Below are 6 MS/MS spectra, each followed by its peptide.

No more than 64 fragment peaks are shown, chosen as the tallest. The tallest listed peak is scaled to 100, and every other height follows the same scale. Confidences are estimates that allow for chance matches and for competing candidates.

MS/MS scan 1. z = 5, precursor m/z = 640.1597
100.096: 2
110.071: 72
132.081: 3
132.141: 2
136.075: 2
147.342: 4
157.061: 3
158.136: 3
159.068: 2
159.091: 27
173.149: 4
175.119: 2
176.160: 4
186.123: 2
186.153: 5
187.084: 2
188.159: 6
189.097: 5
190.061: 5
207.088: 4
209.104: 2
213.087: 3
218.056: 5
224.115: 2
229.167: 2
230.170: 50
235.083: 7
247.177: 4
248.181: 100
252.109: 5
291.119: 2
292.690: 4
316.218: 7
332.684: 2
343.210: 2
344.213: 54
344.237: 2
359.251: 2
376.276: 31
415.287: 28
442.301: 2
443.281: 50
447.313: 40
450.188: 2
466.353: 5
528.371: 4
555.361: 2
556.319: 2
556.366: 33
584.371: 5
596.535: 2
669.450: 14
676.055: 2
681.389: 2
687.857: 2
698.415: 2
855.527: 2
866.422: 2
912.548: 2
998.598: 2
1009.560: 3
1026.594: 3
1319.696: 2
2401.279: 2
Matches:
1. (+229.16)-NVIIWGNHSSTQYPDVNHAK(+229.16)VK(+229.16) at M+2 (confidence 85%)
Chemical formula: C136[13C]12H231N36[15N]3O39 | Matched intensity: 61% | Source protein: Malate dehydrogenase, cytoplasmic (MDH1, P40925) | Species: Homo sapiens | Order not fixed by the main ion series: H8-V21
Assignments:
m/z 110.071: immonium H
m/z 136.075: immonium Y
m/z 159.091: immonium W
m/z 209.104: internal HA
m/z 213.087: internal PD
m/z 224.115: internal NH-CO
m/z 230.170: cleaved tag
m/z 252.109: internal NH
m/z 316.218: a1
m/z 344.213: b1
m/z 359.251: y1-NH3
m/z 376.276: y1
m/z 415.287: a2
m/z 443.281: b2
m/z 528.371: a3
m/z 556.366: b3
m/z 669.450: b4
m/z 855.527: b5
m/z 912.548: b6
m/z 998.598: a7
m/z 1009.560: b7-NH3
m/z 1026.594: b7
m/z 1319.696: b10-H2O

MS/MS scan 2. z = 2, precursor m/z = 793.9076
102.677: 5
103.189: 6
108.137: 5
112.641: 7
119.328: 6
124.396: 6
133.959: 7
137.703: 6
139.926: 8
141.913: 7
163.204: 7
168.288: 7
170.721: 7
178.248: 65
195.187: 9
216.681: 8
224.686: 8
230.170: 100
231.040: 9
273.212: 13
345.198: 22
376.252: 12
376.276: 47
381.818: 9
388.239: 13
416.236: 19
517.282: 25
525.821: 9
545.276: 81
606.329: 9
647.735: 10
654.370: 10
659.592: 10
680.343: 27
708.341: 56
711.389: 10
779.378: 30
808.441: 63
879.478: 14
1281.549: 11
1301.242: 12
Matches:
1. (+229.16)-DAQ(+0.98)YAPGYDK(+229.16) (confidence 99%)
Chemical formula: C66[13C]8H109N13[15N]2O23 | Matched intensity: 65% | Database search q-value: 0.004 | Source protein: Complement factor B (CFB, P00751) | Species: Homo sapiens | Order not fixed by the main ion series: Y8-D9
Assignments:
m/z 230.170: cleaved tag
m/z 345.198: b1
m/z 376.276: y1
m/z 388.239: a2
m/z 416.236: b2
m/z 517.282: a3
m/z 545.276: b3
m/z 654.370: y3
m/z 680.343: a4
m/z 708.341: b4
m/z 711.389: y4
m/z 779.378: b5
m/z 808.441: y5
m/z 879.478: y6

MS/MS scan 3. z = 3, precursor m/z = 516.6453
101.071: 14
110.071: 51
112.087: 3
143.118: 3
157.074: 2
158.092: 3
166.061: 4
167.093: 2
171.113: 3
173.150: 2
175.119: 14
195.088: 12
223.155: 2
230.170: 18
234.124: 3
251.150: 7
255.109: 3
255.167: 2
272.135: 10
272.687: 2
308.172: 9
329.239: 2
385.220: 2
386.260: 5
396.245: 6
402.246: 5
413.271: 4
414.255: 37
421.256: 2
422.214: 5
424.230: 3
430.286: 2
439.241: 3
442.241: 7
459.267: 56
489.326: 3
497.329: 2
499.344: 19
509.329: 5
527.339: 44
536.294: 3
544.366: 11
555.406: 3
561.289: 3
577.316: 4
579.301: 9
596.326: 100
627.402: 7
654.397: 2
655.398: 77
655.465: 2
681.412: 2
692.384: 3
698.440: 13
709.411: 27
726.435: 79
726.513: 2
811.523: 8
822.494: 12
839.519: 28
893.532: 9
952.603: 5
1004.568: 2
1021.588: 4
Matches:
1. (+229.16)-PSIQALIHGLNR (confidence 99%)
Chemical formula: C66[13C]4H119N20[15N]O18 | Matched intensity: 92% | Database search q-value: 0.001 | Source protein: 26S proteasome non-ATPase regulatory subunit 14 (PSMD14, O00487) | Species: Homo sapiens | Order not fixed by the main ion series: P1-S2, L10-N11
Assignments:
m/z 101.071: immonium Q
m/z 110.071: immonium H
m/z 112.087: immonium R-NH3
m/z 143.118: internal GL-CO
m/z 158.092: y1-NH3
m/z 167.093: internal HG-CO
m/z 171.113: internal GL
m/z 175.119: y1
m/z 195.088: internal HG
m/z 223.155: internal IH-CO
m/z 230.170: cleaved tag
m/z 251.150: internal IH
m/z 272.135: y2-NH3
m/z 308.172: internal IHG
m/z 385.220: y3-NH3
m/z 386.260: a2
m/z 396.245: b2-H2O
m/z 402.246: y3
m/z 414.255: b2
m/z 421.256: internal LIHG
m/z 422.214: internal HGLN
m/z 442.241: y4-NH3
m/z 459.267: y4
m/z 499.344: a3
m/z 509.329: b3-H2O
m/z 527.339: b3
m/z 579.301: y5-NH3
m/z 596.326: y5
m/z 627.402: a4
m/z 655.398: b4
m/z 692.384: y6-NH3
m/z 698.440: a5
m/z 709.411: y6
m/z 726.435: b5
m/z 811.523: a6
m/z 822.494: y7
m/z 839.519: b6
m/z 893.532: y8
m/z 952.603: b7
m/z 1004.568: y9-NH3
m/z 1021.588: y9

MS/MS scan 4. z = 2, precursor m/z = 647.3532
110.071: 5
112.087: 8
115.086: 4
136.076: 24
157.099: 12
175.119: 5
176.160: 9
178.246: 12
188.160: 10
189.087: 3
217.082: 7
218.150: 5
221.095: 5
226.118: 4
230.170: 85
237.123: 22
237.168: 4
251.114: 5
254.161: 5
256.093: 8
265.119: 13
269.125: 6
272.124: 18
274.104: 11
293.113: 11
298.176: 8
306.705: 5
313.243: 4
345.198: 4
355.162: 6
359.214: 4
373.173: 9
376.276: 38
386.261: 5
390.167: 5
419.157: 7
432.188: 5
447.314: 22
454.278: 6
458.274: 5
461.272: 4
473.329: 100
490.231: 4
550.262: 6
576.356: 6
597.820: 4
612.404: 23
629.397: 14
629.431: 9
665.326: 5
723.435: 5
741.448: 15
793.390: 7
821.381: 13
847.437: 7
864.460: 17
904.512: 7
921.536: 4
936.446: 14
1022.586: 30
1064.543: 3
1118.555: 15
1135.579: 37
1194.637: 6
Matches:
1. VGDTYERPK(+229.16) (confidence 99%)
Chemical formula: C54[13C]4H93N14[15N]O18 | Matched intensity: 65% | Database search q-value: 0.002 | Source protein: Fibronectin (FN1, P02751) | Species: Homo sapiens | Order not fixed by the main ion series: Y5-E6
Assignments:
m/z 112.087: immonium R-NH3
m/z 136.076: immonium Y
m/z 157.099: b2
m/z 189.087: internal DT-CO
m/z 217.082: internal DT
m/z 230.170: cleaved tag
m/z 237.123: internal TY-CO
m/z 254.161: internal RP
m/z 256.093: internal GDT-H2O
m/z 265.119: internal TY
m/z 272.124: b3
m/z 274.104: internal GDT
m/z 293.113: internal YE
m/z 355.162: b4-H2O
m/z 373.173: b4
m/z 376.276: y1
m/z 461.272: y5²⁺
m/z 473.329: y2
m/z 550.262: internal TYER
m/z 597.820: y8²⁺
m/z 612.404: y3-NH3
m/z 629.431: y3
m/z 741.448: y4-NH3
m/z 793.390: a7
m/z 821.381: b7
m/z 904.512: y5-NH3
m/z 921.536: y5
m/z 1022.586: y6
m/z 1194.637: y8

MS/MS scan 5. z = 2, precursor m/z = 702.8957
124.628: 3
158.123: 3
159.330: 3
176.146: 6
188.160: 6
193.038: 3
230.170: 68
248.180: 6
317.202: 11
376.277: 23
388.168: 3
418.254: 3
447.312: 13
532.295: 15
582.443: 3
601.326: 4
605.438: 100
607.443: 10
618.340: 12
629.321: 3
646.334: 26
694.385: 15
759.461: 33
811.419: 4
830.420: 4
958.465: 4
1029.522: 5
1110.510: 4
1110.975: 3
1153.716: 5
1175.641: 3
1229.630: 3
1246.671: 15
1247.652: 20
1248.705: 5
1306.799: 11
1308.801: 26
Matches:
1. (+229.16)-STNNPSQAK(+229.16) (confidence 99%)
Chemical formula: C53[13C]8H103N15[15N]2O20 | Matched intensity: 49% | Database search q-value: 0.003 | Source protein: Clusterin (CLU, P10909) | Species: Homo sapiens | Specificity: one end was not made by the enzyme | Order not fixed by the main ion series: P5-S6
Assignments:
m/z 230.170: cleaved tag
m/z 317.202: b1
m/z 376.277: y1
m/z 418.254: b2
m/z 447.312: y2
m/z 532.295: b3
m/z 618.340: a4
m/z 629.321: b4-NH3
m/z 646.334: b4
m/z 694.385: prec-NH3²⁺
m/z 759.461: y5
m/z 830.420: b6
m/z 958.465: b7
m/z 1029.522: b8

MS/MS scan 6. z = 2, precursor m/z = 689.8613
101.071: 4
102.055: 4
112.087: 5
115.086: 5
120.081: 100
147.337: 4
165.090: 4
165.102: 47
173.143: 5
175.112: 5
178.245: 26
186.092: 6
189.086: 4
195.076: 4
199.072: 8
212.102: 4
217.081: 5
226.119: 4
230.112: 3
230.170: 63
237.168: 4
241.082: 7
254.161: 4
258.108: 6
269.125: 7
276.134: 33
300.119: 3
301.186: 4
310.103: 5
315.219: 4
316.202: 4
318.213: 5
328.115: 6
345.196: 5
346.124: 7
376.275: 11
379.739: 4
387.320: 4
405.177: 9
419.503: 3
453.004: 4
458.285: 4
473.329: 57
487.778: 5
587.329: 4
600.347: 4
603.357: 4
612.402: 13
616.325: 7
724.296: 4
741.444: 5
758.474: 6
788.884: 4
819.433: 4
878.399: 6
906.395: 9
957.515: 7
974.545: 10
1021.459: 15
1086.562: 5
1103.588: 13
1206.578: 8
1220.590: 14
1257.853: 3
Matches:
1. FQESEERPK(+229.16) (confidence 99%)
Chemical formula: C57[13C]4H96N15[15N]O20 | Matched intensity: 64% | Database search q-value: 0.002 | Source protein: Heat shock 70 kDa protein 4 (HSPA4, P34932) | Species: Homo sapiens | Order not fixed by the main ion series: S4-E5, E6-R7
Assignments:
m/z 101.071: immonium Q
m/z 102.055: immonium E
m/z 112.087: immonium R-NH3
m/z 120.081: immonium F
m/z 189.086: internal ES-CO
m/z 199.072: internal ES-H2O
m/z 217.081: internal ES
m/z 230.112: internal QE-CO
m/z 230.170: cleaved tag
m/z 254.161: internal RP
m/z 258.108: internal QE
m/z 276.134: b2
m/z 328.115: internal ESE-H2O
m/z 346.124: internal ESE
m/z 376.275: y1
m/z 379.739: y4²⁺
m/z 405.177: b3
m/z 473.329: y2
m/z 487.778: y6²⁺
m/z 612.402: y3-NH3
m/z 616.325: y8²⁺
m/z 741.444: y4-NH3
m/z 758.474: y4
m/z 878.399: a7
m/z 906.395: b7
m/z 957.515: y6-NH3
m/z 974.545: y6
m/z 1086.562: y7-NH3
m/z 1103.588: y7

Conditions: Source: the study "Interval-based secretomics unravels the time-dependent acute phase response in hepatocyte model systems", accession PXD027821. The sample was obtained from Homo sapiens. Secretomes dried, processed by SP3, digested with trypsin/LysC, TMT-labelled, pooled, high-pH reversed-phase fractionated into 8 fractions; nanoLC C18 50 cm, DDA on Q Exactive Plus or Orbitrap Fusion Lumos. Enzymatic digestion was performed using trypsin.